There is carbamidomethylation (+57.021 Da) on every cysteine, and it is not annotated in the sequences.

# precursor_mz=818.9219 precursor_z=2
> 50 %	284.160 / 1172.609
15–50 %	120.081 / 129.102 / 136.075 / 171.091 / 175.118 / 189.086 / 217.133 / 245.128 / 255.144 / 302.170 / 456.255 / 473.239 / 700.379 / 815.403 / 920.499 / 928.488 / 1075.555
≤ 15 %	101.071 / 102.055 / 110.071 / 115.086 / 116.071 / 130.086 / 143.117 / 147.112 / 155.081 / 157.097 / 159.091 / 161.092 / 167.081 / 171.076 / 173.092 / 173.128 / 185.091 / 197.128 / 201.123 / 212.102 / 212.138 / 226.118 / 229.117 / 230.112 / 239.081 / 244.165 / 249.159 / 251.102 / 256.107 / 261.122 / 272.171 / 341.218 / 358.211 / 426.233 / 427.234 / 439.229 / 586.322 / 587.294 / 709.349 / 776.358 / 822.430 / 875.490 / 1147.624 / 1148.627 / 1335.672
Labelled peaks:
175.118 → y1
272.171 → y2
456.255 → y4
587.294 → y5
700.379 → y6
815.403 → y7
928.488 → y8
1075.555 → y9
1172.609 → y10
1335.672 → y11
189.086 → b2
302.170 → b3
709.349 → b6
822.430 → b7
255.144 → y2-NH3
439.229 → y4-NH3
171.076 → b2-H2O
284.160 → b3-H2O
161.092 → a2
157.097 → internal PS-CO
167.081 → internal PS-H2O
173.128 → internal SI-CO
185.091 → internal PS
201.123 → internal SI
217.133 → internal PF-CO
229.117 → internal LD
245.128 → internal PF
261.122 → internal YP
358.211 → internal PFL
473.239 → internal PFLD
586.322 → internal PFLDL
120.081 → imm(F)
136.075 → imm(Y)
Top candidate: TSIYPFLDLMPSPR, almost certain
Modified residues: none | Precursor error: -2.3 ppm | Intensity explained: 71% | Cleavages seen: 11 of 13 | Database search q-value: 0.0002 | Taxon: Rattus norvegicus | Precursor neutral mass: 1635.829 Da | Order taken from the database: T1-S2, P11-S12

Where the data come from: Material from Rattus norvegicus was analysed. The sample: method: nanoLC-MS/MS, data-dependent acquisition, label-free. For digestion, trypsin was used.